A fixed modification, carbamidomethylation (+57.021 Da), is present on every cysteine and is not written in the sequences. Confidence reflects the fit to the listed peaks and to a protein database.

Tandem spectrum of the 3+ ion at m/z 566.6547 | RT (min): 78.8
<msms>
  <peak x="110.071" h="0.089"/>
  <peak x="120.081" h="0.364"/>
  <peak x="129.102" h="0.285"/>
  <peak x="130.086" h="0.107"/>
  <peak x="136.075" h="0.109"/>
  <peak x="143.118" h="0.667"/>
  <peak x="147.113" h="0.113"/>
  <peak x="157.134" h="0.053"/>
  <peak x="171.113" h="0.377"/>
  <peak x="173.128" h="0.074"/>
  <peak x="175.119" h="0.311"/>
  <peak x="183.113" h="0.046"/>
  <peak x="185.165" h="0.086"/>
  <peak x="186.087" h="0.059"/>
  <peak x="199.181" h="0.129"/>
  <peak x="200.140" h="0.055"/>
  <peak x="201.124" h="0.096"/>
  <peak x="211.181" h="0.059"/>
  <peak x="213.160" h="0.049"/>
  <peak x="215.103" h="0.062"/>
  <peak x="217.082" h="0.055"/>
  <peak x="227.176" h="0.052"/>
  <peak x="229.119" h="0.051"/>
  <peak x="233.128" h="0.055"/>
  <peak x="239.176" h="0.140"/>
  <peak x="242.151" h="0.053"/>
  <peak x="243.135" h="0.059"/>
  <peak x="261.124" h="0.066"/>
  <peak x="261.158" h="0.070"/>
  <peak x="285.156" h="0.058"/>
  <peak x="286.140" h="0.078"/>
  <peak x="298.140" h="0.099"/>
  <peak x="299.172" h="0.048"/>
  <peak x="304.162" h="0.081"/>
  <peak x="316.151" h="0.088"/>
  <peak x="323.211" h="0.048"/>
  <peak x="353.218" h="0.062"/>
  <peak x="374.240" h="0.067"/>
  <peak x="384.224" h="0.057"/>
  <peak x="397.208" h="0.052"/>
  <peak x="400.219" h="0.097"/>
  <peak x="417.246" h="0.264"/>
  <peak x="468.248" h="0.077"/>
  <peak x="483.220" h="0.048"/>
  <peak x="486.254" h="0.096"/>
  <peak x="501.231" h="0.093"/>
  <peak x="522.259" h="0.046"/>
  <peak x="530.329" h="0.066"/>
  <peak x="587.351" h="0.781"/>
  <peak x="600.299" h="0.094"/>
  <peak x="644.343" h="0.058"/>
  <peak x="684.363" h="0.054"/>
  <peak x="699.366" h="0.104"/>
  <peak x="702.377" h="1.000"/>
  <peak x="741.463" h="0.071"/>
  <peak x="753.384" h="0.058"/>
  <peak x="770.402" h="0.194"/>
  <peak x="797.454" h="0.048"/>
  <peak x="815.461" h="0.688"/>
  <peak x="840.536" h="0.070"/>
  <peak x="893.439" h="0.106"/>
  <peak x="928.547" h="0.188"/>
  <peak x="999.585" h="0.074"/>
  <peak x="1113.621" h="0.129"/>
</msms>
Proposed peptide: AVVDTVNALIDGILER
Estimated confidence: 99%
Modifications: none | Molecular formula: C74H128N20O25 | Mass error: +3.7 ppm | Matched intensity: 71% | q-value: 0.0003 | Order not shown by the fragments: A1-V2, V3-T5
Ion assignments: 702.38 -> y6, 587.35 -> y5, 815.46 -> y7, 143.12 -> a2, 171.11 -> b2, 175.12 -> y1, 417.25 -> y3, 770.40 -> b8, 928.55 -> y8, 1113.62 -> y10, 199.18 -> LI-CO internal, 699.37 -> b7, 298.14 -> VDT-H2O internal, 400.22 -> y3-NH3, 201.12 -> TV internal, 486.25 -> b5, 316.15 -> VDT internal, 304.16 -> y2, 286.14 -> IDG internal, 468.25 -> b5-H2O, 173.13 -> TV-CO internal, 999.59 -> y9, 530.33 -> y4, 215.10 -> VD internal, 186.09 -> NA internal, 243.14 -> LE internal, 285.16 -> VNA internal, 753.38 -> b8-NH3, 217.08 -> DT internal, 684.36 -> y6-H2O, 227.18 -> LI internal, 229.12 -> ID internal, 299.17 -> NAL internal, 797.45 -> y7-H2O, 183.11 -> TV-H2O internal

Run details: Peptides were produced with trypsin as the protease. The fragmentation method was HCD, and the measurements were made on Orbitrap Exploris 480.